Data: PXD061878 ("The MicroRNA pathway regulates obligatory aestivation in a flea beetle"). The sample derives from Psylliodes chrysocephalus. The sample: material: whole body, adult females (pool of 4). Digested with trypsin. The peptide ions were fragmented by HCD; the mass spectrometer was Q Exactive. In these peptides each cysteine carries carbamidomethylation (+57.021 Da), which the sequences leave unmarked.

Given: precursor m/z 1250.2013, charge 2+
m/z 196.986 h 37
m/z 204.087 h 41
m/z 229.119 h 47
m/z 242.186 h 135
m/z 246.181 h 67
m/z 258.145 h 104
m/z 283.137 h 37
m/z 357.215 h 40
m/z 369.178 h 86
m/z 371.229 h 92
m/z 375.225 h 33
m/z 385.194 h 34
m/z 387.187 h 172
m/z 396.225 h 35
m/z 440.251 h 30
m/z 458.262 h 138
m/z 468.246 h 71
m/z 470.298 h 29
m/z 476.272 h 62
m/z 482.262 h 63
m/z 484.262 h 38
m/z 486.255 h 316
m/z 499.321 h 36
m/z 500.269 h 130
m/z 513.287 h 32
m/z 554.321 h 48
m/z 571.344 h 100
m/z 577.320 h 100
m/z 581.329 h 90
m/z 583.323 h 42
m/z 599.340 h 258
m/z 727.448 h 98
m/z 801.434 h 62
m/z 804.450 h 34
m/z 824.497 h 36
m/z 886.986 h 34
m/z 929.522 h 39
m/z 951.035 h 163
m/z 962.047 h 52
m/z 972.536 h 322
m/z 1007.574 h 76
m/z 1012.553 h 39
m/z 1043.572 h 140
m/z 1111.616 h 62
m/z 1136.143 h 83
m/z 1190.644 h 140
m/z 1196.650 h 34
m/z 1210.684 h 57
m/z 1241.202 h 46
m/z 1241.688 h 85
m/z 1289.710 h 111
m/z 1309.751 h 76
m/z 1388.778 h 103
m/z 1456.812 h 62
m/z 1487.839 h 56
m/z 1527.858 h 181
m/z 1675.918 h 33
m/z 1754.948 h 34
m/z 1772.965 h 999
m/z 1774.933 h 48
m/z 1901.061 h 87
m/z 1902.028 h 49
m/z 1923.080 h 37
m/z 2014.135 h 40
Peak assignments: 246.181 [y2 +VK], 375.225 [y3 +E], 476.272 [y4 +T], 577.320 [y5 +T], 804.450 [y7 +NI], 972.536 [y9 +PA], 1043.572 [y10 +A], 1190.644 [y11 +F], 1289.710 [y12 +V], 1388.778 [y13 +V], 1487.839 [y14 +V], 1675.918 [y16 +GM], 1772.965 [y17 +P], 886.986 [y17++], 1901.061 [y18 +K], 951.035 [y18++], 2014.135 [y19 +L], 1007.574 [y19++], 1136.143 [y22++ +TGV], 229.119 [b2 +VE], 387.187 [b4 +TG], 486.255 [b5 +V], 599.340 [b6 +L], 824.497 [b8 +KP], 1012.553 [b10 +GM], 1111.616 [b11 +V], 1210.684 [b12 +V], 1309.751 [b13 +V], 1456.812 [b14 +F], 1527.858 [b15 +A], 1923.080 [b19], 962.047 [b19++], 357.215 [y3-H2O], 458.262 [y4-H2O], 801.434 [y15-NH3++], 1754.948 [y17-H2O], 369.178 [b4-H2O], 468.246 [b5-H2O], 581.329 [b6-H2O], 571.344 [a6], 1241.202 [precursor-H2O++], 1241.688 [precursor-NH3++], 242.186 [internal-LK], 258.145 [internal-TGV], 371.229 [internal-TGVL], 396.225 [internal-PANI], 484.262 [internal-PGMVV], 583.323 [internal-PGMVVV]
Assignment: VETGVLKPGMVVVFAPANITTEVK (99%)
Formula: C114H191N27O33S
Monoisotopic mass: 2498.3818 Da
Precursor mass error: +2.5 ppm
Matched intensity: 87%
From protein: Elongation factor 1-alpha (PSYICH_LOCUS4170, A0A9P0CKU5)
Species: Psylliodes chrysocephalus
Precursor neutral mass: 2498.388 Da
Order not shown by the fragments: V1-E2, T3-G4, G9-M10, P16-A17, N18-I19, V23-K24